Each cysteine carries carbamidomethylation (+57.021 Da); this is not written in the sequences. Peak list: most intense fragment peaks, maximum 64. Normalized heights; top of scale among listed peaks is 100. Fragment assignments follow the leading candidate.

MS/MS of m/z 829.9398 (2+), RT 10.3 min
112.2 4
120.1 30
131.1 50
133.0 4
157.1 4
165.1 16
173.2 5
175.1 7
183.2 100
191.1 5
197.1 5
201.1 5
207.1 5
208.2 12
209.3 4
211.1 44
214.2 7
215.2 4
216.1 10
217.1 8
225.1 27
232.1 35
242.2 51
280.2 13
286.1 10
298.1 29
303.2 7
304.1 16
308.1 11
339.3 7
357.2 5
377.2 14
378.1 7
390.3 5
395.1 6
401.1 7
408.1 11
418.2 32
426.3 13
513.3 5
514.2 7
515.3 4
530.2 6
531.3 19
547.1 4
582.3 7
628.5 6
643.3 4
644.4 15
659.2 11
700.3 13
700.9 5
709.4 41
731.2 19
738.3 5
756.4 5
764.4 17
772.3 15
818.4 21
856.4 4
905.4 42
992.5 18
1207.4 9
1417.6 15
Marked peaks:
- y1, 175.1
- y2, 232.1
- y4, 418.2
- y5, 531.3
- y6, 644.4
- y7, 731.2
- y8, 818.4
- y9, 905.4
- y10, 992.5
- y12, 1207.4
- y14, 1417.6
- y14²⁺, 709.4
- b2, 242.2
- b3, 339.3
- y1-H2O, 157.1
- y4-NH3, 401.1
- y5-H2O, 513.3
- y5-NH3, 514.2
- y15-H2O²⁺, 764.4
- b2-NH3, 225.1
Peptide: LQPLSQSSSSLLGEGR
Conf.: 0.99
Molecular formula: C69H119N21O26
Monoisotopic mass: 1657.8635 Da
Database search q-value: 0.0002
Precursor neutral mass: 1657.865 Da
Order not shown by the fragments: L1-Q2, S5-Q6, G13-E14

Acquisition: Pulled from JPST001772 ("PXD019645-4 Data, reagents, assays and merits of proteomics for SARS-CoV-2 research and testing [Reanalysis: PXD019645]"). Proteolytic enzyme: trypsin. What were the spectra measured on? Orbitrap Fusion Lumos. MS2 resolution: low (0.5 m/z tolerance).